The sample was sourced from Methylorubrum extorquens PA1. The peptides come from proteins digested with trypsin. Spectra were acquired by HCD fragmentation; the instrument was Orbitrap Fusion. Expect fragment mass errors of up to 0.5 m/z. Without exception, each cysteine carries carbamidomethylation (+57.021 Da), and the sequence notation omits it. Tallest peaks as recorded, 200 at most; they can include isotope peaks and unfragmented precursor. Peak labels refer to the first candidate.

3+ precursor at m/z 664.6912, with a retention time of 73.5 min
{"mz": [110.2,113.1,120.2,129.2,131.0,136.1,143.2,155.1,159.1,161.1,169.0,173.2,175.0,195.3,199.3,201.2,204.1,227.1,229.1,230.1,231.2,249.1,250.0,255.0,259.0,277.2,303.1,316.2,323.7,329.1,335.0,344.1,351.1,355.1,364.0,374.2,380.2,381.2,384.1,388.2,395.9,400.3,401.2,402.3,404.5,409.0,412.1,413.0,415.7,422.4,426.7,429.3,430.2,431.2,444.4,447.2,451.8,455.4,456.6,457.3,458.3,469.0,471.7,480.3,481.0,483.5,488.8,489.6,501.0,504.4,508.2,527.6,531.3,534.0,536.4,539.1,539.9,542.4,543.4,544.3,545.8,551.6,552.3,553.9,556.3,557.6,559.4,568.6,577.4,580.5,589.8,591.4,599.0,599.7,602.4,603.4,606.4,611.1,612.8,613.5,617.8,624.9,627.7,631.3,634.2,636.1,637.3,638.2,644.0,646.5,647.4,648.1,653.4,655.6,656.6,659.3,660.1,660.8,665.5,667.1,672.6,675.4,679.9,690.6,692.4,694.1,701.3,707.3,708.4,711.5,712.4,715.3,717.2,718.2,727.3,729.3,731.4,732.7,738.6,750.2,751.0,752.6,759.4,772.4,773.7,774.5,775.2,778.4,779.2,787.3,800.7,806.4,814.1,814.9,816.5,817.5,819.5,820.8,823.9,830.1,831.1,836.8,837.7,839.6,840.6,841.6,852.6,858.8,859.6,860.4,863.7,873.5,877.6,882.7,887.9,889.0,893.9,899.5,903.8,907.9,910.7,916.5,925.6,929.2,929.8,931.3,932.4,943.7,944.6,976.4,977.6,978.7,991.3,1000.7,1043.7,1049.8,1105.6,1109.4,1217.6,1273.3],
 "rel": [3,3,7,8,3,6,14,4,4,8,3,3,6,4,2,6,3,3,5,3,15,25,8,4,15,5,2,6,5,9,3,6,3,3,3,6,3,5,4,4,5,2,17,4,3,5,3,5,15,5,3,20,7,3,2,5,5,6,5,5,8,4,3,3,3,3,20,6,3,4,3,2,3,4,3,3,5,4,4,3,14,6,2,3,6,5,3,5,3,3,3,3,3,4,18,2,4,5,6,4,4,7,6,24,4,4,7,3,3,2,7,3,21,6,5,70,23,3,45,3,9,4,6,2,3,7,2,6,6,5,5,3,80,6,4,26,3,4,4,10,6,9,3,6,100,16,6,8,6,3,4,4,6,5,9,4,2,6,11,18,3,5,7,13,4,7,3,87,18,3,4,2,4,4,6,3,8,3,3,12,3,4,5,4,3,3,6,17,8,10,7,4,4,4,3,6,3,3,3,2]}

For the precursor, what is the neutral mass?
1991.052 Da = 3 × (m/z − 1.00728).

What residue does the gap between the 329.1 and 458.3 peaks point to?
Observed 129.2, residue mass 129.0, matched to glutamate (E).

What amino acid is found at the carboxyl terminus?
Alanine, written A.

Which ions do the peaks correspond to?
161.1 y2, 329.1 y4, 458.3 y5, 839.6 y8, 976.4 y9, 488.8 y9++, 659.3 y12++, 717.2 y13++, 773.7 y14++, 830.1 y15++, 858.8 y16++, 277.2 b2, 447.2 b4, 143.2 y2-H2O, 259.0 b2-H2O, 429.3 b4-H2O, 249.1 a2, 120.2 imm F, 430.2 b4-H2O 13C, 840.6 y8 13C, 977.6 y9 13C

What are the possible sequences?
#1 EFGLIDDILHKRPEPAAA: confident, 99%

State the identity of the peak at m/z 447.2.
The signal at m/z 447.2 corresponds to b4, namely the first 4 residues (EFGL), charge 1+.

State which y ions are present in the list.
y2, y4, y5, y8, y9, y12, y13, y14, y15 and y16.